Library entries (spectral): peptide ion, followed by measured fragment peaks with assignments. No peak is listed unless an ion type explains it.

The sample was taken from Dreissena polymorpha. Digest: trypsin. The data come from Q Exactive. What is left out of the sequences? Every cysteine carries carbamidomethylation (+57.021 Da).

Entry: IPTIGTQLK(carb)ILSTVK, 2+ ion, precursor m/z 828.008
129.102 100 y1-H2O
130.086 26 y1-NH3
147.113 52 y1
183.149 57 a2
211.144 57 b2
246.180 19 y2
294.181 78 b3-H2O
312.191 66 b3
347.228 25 y3
369.213 17 int. PTIG
434.261 47 y4
547.347 46 y5
587.364 22 y10^2
660.433 33 y6
771.464 15 y14^2
771.968 17 y14^2 M+1
831.524 18 y7
944.609 17 y8
1072.668 17 y9
1108.670 15 b10
1213.729 24 y11-NH3
1230.745 67 y11
1343.830 24 y12
1444.870 16 y13
ID confidence: probable, 90%